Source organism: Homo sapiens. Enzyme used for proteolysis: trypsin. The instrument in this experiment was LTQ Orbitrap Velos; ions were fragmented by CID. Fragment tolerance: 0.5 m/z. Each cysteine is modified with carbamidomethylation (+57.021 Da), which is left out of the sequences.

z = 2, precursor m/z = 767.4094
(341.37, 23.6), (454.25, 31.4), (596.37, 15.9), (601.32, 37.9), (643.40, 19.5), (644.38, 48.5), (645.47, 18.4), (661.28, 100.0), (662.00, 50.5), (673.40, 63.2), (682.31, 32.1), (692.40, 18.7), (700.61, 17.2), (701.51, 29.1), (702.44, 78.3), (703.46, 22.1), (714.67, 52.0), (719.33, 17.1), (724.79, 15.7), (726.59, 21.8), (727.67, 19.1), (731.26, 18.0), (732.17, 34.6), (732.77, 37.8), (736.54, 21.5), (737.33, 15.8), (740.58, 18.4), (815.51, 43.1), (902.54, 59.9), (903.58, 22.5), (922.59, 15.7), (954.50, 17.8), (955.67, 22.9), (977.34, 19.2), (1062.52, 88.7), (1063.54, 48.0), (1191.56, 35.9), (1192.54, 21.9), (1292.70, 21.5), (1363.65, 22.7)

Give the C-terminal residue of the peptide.
K (lysine).

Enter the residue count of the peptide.
14 amino acid residues.

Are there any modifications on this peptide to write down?
Yes, list a heavy SILAC label on K14.

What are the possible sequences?
  AVATECSLTFLSVK[Label:13C(6)15N(2)] - 99%

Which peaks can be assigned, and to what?
y3 = 341.37; y4 = 454.25; y5 = 601.32; y6 = 702.44; y7 = 815.51; y8 = 902.54; y9 = 1062.52; y10 = 1191.56; y10^2 = 596.37; y11 = 1292.70; y12 = 1363.65; y12^2 = 682.31; y13^2 = 732.17; b7 = 719.33; y6 iso1 = 703.46; y8 iso1 = 903.58; y9 iso1 = 1063.54; y10 iso1 = 1192.54

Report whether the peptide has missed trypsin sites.
Zero.

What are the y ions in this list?
y3, y4, y5, y6, y7, y8, y9, y10, y11, y12 and y13.

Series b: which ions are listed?
b7.

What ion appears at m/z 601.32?
mz=601.32; ion=y5; description=the last 5 residues (FLSVK), charge 1+